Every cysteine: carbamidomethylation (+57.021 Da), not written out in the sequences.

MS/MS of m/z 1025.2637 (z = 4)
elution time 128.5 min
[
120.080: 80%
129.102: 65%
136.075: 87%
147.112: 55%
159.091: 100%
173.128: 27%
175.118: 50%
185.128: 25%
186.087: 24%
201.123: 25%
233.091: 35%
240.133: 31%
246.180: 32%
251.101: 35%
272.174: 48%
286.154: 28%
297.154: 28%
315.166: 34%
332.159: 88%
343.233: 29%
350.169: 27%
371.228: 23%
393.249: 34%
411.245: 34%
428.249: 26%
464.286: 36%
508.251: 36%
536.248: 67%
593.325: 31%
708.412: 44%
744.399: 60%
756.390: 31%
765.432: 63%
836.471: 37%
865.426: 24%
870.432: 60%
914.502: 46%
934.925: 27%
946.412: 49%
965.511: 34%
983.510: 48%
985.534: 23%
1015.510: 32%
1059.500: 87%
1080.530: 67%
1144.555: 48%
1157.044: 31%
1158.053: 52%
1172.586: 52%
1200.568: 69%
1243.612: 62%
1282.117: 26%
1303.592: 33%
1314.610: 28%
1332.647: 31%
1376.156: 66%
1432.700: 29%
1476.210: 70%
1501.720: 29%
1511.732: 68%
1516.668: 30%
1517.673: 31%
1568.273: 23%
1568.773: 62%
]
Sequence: YSVWIGGSILASLSTFQQMWITKQEYDEAGPSIVHR
Confidence in the match: high, 99%
Alternative assignments: nothing close
PTMs: none; Elemental formula: C187H281N47O55S; Calculated monoisotopic mass: 4097.0357 Da; Mass error: -2.4 ppm; Matched intensity: 56%; Backbone bonds with an ion: 20 of 35; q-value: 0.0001; Source protein: Actin, alpha skeletal muscle (Acta1, P68134); Location: 339-374; Protein's organism: Mus musculus; Measured neutral mass: 4097.026 Da
Ions assigned: imm(W) (159.09), b3-H2O (332.16), imm(Y) (136.08), imm(F) (120.08), y25^2+ (1476.21), y26^2+ (1511.73), y10 (1080.53), b4 (536.25), y23^2+ (1376.16), y7 (765.43), y27^2+ M+1 (1568.77), y11 (1243.61), y1 (175.12), y19^2+ (1144.56), y6 (708.41), y8 (836.47), a4 (508.25), b2-H2O (233.09), b2 (251.10), y9 (965.51), internal IGGS (315.17), y3 (411.25), y22^2+ (1332.65), internal ITK (343.23), y24^2+ (1432.70), internal VW (286.15), internal SI-CO (173.13), b3 (350.17), y21^2+ (1282.12), internal LA (185.13), internal SI (201.12), y15^2+ (865.43), y27^2+ (1568.27), internal GSIL (371.23)
Further peaks fit a co-eluting peptide: MKEEEVEALLAGQEDSNGCINYEAFVK, charge 3, m/z 1025.14; its peaks: y1 (147.11), y2 (246.18), y3 (393.25), y4 (464.29), y5 (593.33), y6 (756.39), y7 (870.43), b8 (946.41), y8 (983.51), b9 (1059.50), b10 (1172.59), y10 (1200.57), y11 (1314.61), y13 (1516.67)

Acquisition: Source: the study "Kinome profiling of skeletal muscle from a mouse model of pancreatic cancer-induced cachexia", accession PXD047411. Organism: Mus musculus. Experimental condition: strain: C57BL/6J; material: quadriceps muscle; extract: multiplexed kinase inhibitor bead enrichment. For digestion, trypsin was used. The instrument was Q Exactive HF, and the fragmentation method was HCD.